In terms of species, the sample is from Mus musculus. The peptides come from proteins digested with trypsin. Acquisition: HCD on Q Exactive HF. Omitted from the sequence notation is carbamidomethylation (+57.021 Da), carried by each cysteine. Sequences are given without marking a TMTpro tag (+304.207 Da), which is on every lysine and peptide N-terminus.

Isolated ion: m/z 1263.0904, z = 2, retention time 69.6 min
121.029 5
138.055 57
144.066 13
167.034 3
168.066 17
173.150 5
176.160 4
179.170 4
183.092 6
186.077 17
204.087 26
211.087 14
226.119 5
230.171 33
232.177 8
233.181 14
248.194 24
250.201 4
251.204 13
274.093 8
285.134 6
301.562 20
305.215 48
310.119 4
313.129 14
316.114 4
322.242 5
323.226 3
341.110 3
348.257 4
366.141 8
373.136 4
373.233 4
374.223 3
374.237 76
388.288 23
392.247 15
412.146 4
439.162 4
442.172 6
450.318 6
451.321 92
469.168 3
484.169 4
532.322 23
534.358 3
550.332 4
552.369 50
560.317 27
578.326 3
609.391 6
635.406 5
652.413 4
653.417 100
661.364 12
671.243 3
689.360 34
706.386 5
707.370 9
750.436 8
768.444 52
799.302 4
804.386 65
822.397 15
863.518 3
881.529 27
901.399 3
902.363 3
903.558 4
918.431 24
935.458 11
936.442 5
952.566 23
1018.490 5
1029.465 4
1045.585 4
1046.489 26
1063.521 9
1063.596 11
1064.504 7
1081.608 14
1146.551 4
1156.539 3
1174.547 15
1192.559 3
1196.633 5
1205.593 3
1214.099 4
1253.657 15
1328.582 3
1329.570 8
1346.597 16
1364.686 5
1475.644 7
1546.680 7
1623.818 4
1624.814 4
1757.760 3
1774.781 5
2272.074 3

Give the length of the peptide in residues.
Number of residues: 16.

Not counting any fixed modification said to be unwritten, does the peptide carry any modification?
Yes, this peptide has phosphorylation on S1.

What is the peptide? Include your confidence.
S[Phospho]WEDNQQGDEALDTTK
Match probability: 0.99

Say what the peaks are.
y3 at 653.417, y1 at 451.321, b4-H3PO4 at 804.386, y4 at 768.444, y2 at 552.369, cleaved tag at 305.215, b3-H3PO4 at 689.360, b2-H3PO4 at 560.317, y5 at 881.529, b6-H3PO4 at 1046.489, b5-H3PO4 at 918.431, y6 at 952.566, b9-H3PO4 at 1346.597, b7-H3PO4 at 1174.547, y9 at 1253.657, y7 at 1081.608, y7-H2O at 1063.596, y4-H2O at 750.436, b10-H3PO4 at 1475.644, b11-H3PO4 at 1546.680, y10-NH3 at 1364.686, y3-H2O at 635.406, b13-H3PO4 at 1774.781, y15-H2O++ at 1018.490, y8 at 1196.633, precursor-H3PO4++ at 1214.099, y12 isotope at 1624.814, y12 at 1623.818, int GDEA at 373.136, int DEA at 316.114, y2-H2O at 534.358, b4 at 902.363, y5-H2O at 863.518

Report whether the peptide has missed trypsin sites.
None were missed.

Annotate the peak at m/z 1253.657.
You are looking at y9 at m/z 1253.657, which corresponds to the last 9 residues (GDEALDTTK), charge 1+.

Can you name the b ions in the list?
b4.

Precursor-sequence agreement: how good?
Theoretical m/z = 1263.0881, thus error = +1.8 ppm.